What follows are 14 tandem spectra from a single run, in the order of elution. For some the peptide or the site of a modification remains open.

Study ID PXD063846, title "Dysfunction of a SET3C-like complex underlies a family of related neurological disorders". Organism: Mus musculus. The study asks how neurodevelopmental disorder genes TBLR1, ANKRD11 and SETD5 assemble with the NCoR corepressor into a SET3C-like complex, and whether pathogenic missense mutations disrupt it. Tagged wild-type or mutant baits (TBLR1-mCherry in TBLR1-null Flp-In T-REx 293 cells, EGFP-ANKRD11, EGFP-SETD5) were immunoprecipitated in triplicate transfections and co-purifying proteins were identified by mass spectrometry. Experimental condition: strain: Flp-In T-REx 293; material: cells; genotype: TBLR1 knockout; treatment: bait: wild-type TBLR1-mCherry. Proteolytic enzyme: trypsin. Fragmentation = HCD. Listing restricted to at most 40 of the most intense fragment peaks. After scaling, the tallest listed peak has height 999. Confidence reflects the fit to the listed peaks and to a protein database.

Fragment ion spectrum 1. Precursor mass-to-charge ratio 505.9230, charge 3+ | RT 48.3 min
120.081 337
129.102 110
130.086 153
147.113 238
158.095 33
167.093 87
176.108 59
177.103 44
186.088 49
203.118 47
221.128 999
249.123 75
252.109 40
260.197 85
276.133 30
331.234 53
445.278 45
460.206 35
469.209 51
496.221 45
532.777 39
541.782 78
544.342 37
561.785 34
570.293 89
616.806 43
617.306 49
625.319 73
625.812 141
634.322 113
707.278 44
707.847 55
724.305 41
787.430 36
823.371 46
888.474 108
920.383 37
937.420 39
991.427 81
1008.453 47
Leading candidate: TFQGH[Carbamidomethyl]TNEVNAIK (90%)
Matched intensity: 77%
Cleavages seen: 10 of 12
Observed mass: 1514.747 Da
Assignments: y(1) (147.113) | y(2) (260.197) | y(3) (331.234) | y(4) (445.278) | y(5) (544.342) | y(7) (787.430) | y(8) (888.474) | y(9)^2+ (541.782) | y(10)^2+ (570.293) | y(11)^2+ (634.322) | b(2) (249.123) | y(1)-18 (129.102) | y(1)-17 (130.086) | y(9)-18^2+ (532.777) | y(10)-17^2+ (561.785) | y(11)-18^2+ (625.319) | y(11)-17^2+ (625.812) | a(2) (221.128) | int(QG) (186.088) | int(GH[Carbamidomethyl]) (252.109) | int(FQ) (276.133) | immonium F (120.081)

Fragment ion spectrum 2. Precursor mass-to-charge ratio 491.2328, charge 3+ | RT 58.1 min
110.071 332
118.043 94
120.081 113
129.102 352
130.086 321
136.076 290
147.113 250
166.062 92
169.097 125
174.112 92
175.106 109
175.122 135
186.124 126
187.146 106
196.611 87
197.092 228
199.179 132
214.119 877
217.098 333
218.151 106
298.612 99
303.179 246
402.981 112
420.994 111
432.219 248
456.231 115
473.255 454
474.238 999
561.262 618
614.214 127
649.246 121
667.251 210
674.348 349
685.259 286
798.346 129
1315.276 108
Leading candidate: [Acetyl]-AM[Oxidation]HESALLEEQR (80%)
Observed mass: 1470.677 Da
Assignments: y(1) (175.122) | y(2) (303.179) | y(3) (432.219) | y(4) (561.262) | y(5) (674.348) | y(8)^2+ (473.255) | b(5) (614.214) | b(6) (685.259) | b(7) (798.346) | b(2)-64 (197.092) | b(5)-18^2+ (298.612) | b(6)-18 (667.251) | immonium H (110.071)

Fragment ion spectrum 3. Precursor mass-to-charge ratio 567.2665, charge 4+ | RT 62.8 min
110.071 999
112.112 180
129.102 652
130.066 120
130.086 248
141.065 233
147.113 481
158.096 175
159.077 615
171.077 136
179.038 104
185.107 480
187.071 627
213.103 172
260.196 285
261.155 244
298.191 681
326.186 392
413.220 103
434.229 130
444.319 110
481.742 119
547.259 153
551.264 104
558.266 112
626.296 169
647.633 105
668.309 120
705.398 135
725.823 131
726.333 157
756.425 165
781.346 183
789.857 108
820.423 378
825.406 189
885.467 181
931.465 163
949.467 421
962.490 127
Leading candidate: [Delta:H(2)C(2)]-IWSM[Oxidation]KQDNC[Carbamidomethyl]VHDLQAHNK (85%)
Matched intensity: 50%
Cleavages seen: 9 of 17
Source protein: F-box-like/WD repeat-containing protein TBL1XR1 (Tbl1xr1, Q8BHJ5)
Taxon: Mus musculus
Observed mass: 2265.037 Da
Assignments: y(1) (147.113) | y(2) (261.155) | y(7) (825.406) | y(8) (962.490) | y(8)^2+ (481.742) | y(11)^2+ (668.309) | y(12)^2+ (725.823) | y(13)^2+ (789.857) | y(16)^3+ (647.633) | b(2) (326.186) | b(3) (413.220) | y(1)-18 (129.102) | y(1)-17 (130.086) | y(13)-17^2+ (781.346) | a(1) (112.112) | a(2) (298.191) | precursor-64^4+ (551.264) | immonium H (110.071)

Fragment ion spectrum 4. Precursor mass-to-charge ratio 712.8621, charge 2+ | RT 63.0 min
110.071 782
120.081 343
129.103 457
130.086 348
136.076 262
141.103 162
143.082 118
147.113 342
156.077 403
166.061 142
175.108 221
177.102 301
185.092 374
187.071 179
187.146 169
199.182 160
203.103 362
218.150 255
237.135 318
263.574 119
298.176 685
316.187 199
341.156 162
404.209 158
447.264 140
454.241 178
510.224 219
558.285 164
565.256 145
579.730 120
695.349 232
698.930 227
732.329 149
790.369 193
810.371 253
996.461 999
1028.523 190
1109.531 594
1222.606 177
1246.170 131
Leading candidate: TTIIWDAHT[Dehydrated]GEAK (80%)
Observed mass: 1423.710 Da
Assignments: y(1) (147.113) | y(2) (218.150) | y(4) (404.209) | y(7) (695.349) | y(8) (810.371) | y(9) (996.461) | y(10) (1109.531) | y(11) (1222.606) | b(2) (203.103) | b(3) (316.187) | y(1)-18 (129.103) | y(1)-17 (130.086) | b(2)-18 (185.092) | b(3)-18 (298.176) | a(2) (175.108) | int(DA) (187.071) | immonium H (110.071)

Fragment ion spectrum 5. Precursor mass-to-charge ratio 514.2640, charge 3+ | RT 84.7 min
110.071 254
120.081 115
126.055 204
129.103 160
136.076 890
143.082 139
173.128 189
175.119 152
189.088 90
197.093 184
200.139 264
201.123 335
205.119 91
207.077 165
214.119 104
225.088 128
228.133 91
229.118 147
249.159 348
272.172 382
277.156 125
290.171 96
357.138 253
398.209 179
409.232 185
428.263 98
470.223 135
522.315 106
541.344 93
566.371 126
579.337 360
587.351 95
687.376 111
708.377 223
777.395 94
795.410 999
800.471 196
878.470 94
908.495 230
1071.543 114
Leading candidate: [Acetyl]-QADLYISEGLHPR (90%)
Matched intensity: 74%
Cleavages seen: 10 of 12
Observed mass: 1539.770 Da
Assignments: y(1) (175.119) | y(2) (272.172) | y(3) (409.232) | y(3)^2+ (205.119) | y(4) (522.315) | y(5) (579.337) | y(5)^2+ (290.171) | y(6) (708.377) | y(7) (795.410) | y(7)^2+ (398.209) | y(8) (908.495) | b(3) (357.138) | b(4) (470.223) | y(7)-18 (777.395) | b(2)-17 (225.088) | a(1) (143.082) | a(2) (214.119) | int(IS-28) (173.128) | int(IS) (201.123) | int(DL) (229.118) | int(LY-28) (249.159) | int(LY) (277.156) | immonium H (110.071) | immonium Y (136.076)

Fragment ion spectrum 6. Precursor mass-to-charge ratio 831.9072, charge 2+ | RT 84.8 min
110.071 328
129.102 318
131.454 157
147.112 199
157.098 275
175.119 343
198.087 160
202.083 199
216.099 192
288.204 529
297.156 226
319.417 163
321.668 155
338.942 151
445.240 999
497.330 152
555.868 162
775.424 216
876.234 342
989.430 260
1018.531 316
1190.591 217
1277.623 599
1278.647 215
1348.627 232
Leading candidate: VGASASD[Carbamidomethyl]GSVC[Carbamidomethyl]VLDLR (75%)
Observed mass: 1661.800 Da
Assignments: y(1) (175.119) | y(2) (288.204) | y(6) (775.424) | y(9) (1018.531) | y(10) (1190.591) | y(11) (1277.623) | b(2) (157.098) | b(4)-18 (297.156) | a(2) (129.102) | int(GAS-18) (198.087) | int(GAS) (216.099)

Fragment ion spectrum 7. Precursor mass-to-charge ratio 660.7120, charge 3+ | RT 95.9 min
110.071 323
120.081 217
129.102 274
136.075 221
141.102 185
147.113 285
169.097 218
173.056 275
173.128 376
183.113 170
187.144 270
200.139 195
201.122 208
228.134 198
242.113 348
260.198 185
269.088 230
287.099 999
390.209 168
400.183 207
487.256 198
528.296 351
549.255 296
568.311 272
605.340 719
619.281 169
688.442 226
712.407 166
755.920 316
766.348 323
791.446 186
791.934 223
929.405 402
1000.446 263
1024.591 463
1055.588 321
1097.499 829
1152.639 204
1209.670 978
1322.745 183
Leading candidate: LGVQVVITDPEK[Carbamidomethyl]LDQIR (20%); alternatively LGVQVVITDPEKLD[Carbamidomethyl]QIR (5%); alternatively LGVQVVITDPE[Carbamidomethyl]KLDQIR (5%)
These differ only in where the modification sits.
Observed mass: 1979.114 Da
Assignments (top candidate): y(8) (1055.588) | y(8)^2+ (528.296) | y(13)^2+ (791.934)

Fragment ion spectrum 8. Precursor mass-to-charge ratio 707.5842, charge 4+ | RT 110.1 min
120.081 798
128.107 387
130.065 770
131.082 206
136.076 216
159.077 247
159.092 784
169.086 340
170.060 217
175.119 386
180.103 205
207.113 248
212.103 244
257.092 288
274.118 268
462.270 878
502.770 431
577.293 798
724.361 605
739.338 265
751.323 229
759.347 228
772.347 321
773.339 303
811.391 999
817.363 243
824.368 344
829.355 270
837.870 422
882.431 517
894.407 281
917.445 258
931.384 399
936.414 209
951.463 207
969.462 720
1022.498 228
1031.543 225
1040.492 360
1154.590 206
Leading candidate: WSPTGPATSNPNSN[Deamidated]IM[Oxidation]LASASFDSTVR at M+2 (30%); alternatively WSPTGPATSN[Deamidated]PNSNIM[Oxidation]LASASFDSTVR at M+2 (30%); alternatively WSPTGPATSNPN[Deamidated]SNIM[Oxidation]LASASFDSTVR at M+2 (30%)
Source protein: F-box-like/WD repeat-containing protein TBL1X (Tbl1x, Q9QXE7)
Taxon: Mus musculus
Observed mass: 2826.308 Da (M+2 peak)
Assignments (top candidate): y(1) (175.119) | y(4) (462.270) | y(5) (577.293) | y(6) (724.361) | y(7) (811.391) | y(8) (882.431) | y(9) (969.462) | y(10) (1040.492) | b(2) (274.118) | y(10)-18 (1022.498) | int(TG-28) (131.082) | int(TG) (159.077) | int(NP) (212.103) | immonium F (120.081) | immonium W (159.092)

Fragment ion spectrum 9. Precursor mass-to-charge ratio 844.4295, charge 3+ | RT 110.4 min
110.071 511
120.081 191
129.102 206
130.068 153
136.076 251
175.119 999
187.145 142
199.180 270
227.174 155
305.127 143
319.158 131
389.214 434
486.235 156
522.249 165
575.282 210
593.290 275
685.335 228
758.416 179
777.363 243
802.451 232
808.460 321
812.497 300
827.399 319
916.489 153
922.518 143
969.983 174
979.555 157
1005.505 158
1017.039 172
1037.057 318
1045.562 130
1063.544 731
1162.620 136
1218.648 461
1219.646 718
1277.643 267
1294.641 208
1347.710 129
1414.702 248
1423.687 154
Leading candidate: [Delta:H(2)C(2)]-MLNHAPSVQIHDVPADLLTYDR (30%)
Observed mass: 2530.267 Da
Assignments: y(1) (175.119) | y(9) (1063.544) | y(10) (1162.620) | y(11) (1277.643) | y(12) (1414.702) | y(17)^2+ (969.983) | y(18)^2+ (1005.505) | b(4) (522.249) | b(5) (593.290) | b(7) (777.363) | b(12)^2+ (685.335) | b(5)-18 (575.282) | a(1) (130.068) | int(LL-28) (199.180) | int(LL) (227.174) | immonium H (110.071) | immonium Y (136.076)

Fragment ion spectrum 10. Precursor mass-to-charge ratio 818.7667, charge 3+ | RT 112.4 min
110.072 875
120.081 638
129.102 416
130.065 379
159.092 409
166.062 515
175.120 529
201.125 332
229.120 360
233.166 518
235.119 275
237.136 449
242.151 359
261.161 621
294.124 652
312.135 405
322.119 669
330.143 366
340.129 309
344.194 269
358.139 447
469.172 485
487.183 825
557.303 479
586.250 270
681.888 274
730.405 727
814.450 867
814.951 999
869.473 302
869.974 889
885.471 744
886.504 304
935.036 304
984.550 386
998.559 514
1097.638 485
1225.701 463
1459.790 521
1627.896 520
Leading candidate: [Acetyl]-EWEVLQPAPHQVITNLPEGVR (85%)
Matched intensity: 71%
Cleavages seen: 12 of 20
Source protein: Nuclear receptor corepressor 1 (Ncor1, Q60974)
Taxon: Mus musculus
Observed mass: 2453.278 Da
Assignments: y(1) (175.120) | y(5) (557.303) | y(8) (885.471) | y(9) (998.559) | y(10) (1097.638) | y(11) (1225.701) | y(12)^2+ (681.888) | y(13) (1459.790) | y(13)^2+ (730.405) | y(15) (1627.896) | y(15)^2+ (814.450) | y(17)^2+ (935.036) | y(18)^2+ (984.550) | b(2) (358.139) | b(3) (487.183) | b(4) (586.250) | y(16)-18^2+ (869.473) | y(16)-17^2+ (869.974) | b(2)-18 (340.129) | b(3)-18 (469.172) | a(2) (330.143) | int(EV-28) (201.125) | int(EV) (229.120) | int(PH) (235.119) | int(LQ) (242.151) | immonium H (110.072) | immonium W (159.092) | y(15)^2+ isotope (814.951)

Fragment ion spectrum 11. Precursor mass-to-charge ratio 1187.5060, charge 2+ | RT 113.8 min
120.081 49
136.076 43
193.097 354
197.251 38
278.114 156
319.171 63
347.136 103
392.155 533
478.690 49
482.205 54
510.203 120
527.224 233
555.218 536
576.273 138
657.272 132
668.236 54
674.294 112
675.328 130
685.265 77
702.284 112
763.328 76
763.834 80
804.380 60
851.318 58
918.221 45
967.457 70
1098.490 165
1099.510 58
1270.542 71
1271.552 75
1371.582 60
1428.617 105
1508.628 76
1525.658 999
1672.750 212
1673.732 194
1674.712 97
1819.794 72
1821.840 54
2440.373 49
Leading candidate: [Carbamidomethyl]-YGNYFFPGTGDMYEVGAESGR (75%)
Observed mass: 2372.997 Da
Assignments: y(3) (319.171) | y(6) (576.273) | y(8) (804.380) | y(9) (967.457) | y(10) (1098.490) | y(12) (1270.542) | y(13) (1371.582) | y(14) (1428.617) | y(15) (1525.658) | y(15)^2+ (763.328) | y(16) (1672.750) | y(17) (1819.794) | b(2) (278.114) | b(3) (392.155) | b(4) (555.218) | b(5) (702.284) | y(15)-17 (1508.628) | b(5)-17 (685.265) | a(1) (193.097) | a(4) (527.224) | a(5) (674.294) | int(GNYF) (482.205) | immonium F (120.081) | immonium Y (136.076) | y(15)^2+ isotope (763.834) | y(12) isotope (1271.552)

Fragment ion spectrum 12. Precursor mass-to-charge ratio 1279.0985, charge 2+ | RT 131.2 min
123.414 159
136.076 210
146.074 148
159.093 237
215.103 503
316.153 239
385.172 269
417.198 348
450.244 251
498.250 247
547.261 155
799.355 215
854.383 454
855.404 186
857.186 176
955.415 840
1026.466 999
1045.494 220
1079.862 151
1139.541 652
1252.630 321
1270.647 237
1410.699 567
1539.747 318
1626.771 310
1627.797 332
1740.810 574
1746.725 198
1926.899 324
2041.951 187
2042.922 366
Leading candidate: DVTSLDWNSEGTLLATGSYD[Dehydrated]GFAR (85%)
Matched intensity: 79%
Cleavages seen: 15 of 23
Source protein: F-box-like/WD repeat-containing protein TBL1XR1 (Tbl1xr1, Q8BHJ5)
Taxon: Mus musculus
Observed mass: 2556.182 Da
Assignments: y(4) (450.244) | y(5) (547.261) | y(8) (854.383) | y(9) (955.415) | y(10) (1026.466) | y(11) (1139.541) | y(12) (1252.630) | y(14) (1410.699) | y(15) (1539.747) | y(16) (1626.771) | y(17) (1740.810) | y(18) (1926.899) | y(19) (2041.951) | b(2) (215.103) | b(3) (316.153) | b(4)-18 (385.172) | b(5)-18 (498.250) | b(7)-18 (799.355) | int(TSLD) (417.198) | immonium Y (136.076) | immonium W (159.093)

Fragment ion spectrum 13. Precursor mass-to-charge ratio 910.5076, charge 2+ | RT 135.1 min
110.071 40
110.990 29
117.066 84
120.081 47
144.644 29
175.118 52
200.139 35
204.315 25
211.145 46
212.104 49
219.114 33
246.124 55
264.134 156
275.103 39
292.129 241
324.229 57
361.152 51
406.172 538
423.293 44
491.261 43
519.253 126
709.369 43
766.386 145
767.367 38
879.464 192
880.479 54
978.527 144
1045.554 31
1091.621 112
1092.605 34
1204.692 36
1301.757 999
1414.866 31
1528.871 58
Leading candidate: [Carbamidomethyl]-SFNIPLLVLGGGGYTVR (70%)
Observed mass: 1819.001 Da
Assignments: y(1) (175.118) | y(7) (709.369) | y(8) (766.386) | y(9) (879.464) | y(10) (978.527) | y(11) (1091.621) | y(12) (1204.692) | y(13) (1301.757) | y(14) (1414.866) | y(15) (1528.871) | b(2) (292.129) | b(3) (406.172) | b(4) (519.253) | a(1) (117.066) | a(2) (264.134) | a(4) (491.261) | int(IP) (211.145) | int(IPL) (324.229) | int(PLLV) (423.293) | immonium F (120.081)

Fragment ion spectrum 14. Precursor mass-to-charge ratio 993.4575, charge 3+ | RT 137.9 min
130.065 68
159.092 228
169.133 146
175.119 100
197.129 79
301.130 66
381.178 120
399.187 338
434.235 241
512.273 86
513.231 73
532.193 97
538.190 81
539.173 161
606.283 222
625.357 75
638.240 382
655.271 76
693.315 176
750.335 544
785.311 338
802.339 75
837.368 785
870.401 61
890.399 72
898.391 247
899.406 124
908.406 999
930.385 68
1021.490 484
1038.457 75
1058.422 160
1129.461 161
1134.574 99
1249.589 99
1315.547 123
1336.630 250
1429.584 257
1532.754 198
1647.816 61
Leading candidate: GH[Oxidation]ESEVFIC[Carbamidomethyl]AWNPVSDLLASGSGDSTAR (70%)
Observed mass: 2977.351 Da
Assignments: y(1) (175.119) | y(4) (434.235) | y(6) (606.283) | y(7) (693.315) | y(8) (750.335) | y(9) (837.368) | y(10) (908.406) | y(11) (1021.490) | y(12) (1134.574) | y(13) (1249.589) | y(14) (1336.630) | y(16) (1532.754) | b(6) (655.271) | b(7) (802.339) | y(10)-18 (890.399) | b(5)-18 (538.190) | b(12)-17 (1429.584) | int(PV-28) (169.133) | int(PV) (197.129) | int(WN) (301.130) | int(PVSD) (399.187) | int(PVSDL) (512.273) | int(C[Carbamidomethyl]AWN) (532.193) | int(PVSDLL) (625.357) | immonium W (159.092)